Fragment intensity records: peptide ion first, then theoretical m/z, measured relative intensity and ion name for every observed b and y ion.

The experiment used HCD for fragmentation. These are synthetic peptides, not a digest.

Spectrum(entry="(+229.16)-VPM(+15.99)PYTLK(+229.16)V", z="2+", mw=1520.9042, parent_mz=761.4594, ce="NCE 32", MZ=np.array([329.239, 426.291, 475.300, 475.344, 548.817, 573.327, 588.428, 597.344, 689.476, 702.920, 852.539, 949.592, 1047.575, 1193.680]), int=np.array([100, 1, 4, 7, 2, 5, 5, 18, 8, 5, 2, 30, 1, 27]), annotation=["b1", "b2", "y6^2", "y2", "y7^2", "b3", "y3", "y8^2", "y4", "b8^2", "y5", "y6", "b7", "y8"])

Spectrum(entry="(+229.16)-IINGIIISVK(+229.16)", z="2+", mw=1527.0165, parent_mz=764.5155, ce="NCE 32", MZ=np.array([343.254, 376.276, 456.338, 475.344, 562.376, 627.403, 675.460, 740.487, 788.544, 853.571, 901.628, 958.650, 966.655, 1053.687, 1072.693, 1152.755, 1185.777]), int=np.array([70, 42, 55, 15, 43, 4, 27, 9, 23, 7, 6, 100, 4, 2, 7, 1, 7]), annotation=["b1", "y1", "b2", "y2", "y3", "b4", "y4", "b5", "y5", "b6", "y6", "y7", "b7", "b8", "y8", "b9", "y9"])

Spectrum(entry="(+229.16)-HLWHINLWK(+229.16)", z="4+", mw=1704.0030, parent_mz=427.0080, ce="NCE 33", MZ=np.array([184.118, 333.700, 344.198, 367.229, 376.276, 402.229, 458.771, 480.313, 515.793, 562.355, 572.335, 666.393, 675.439, 803.451]), int=np.array([2, 3, 14, 13, 100, 57, 16, 11, 51, 23, 7, 12, 2, 3]), annotation=["b1^2", "b3^2", "b6^3", "b1", "y1", "b4^2", "b5^2", "b2", "b6^2", "y2", "b7^2", "b3", "y3", "b4"])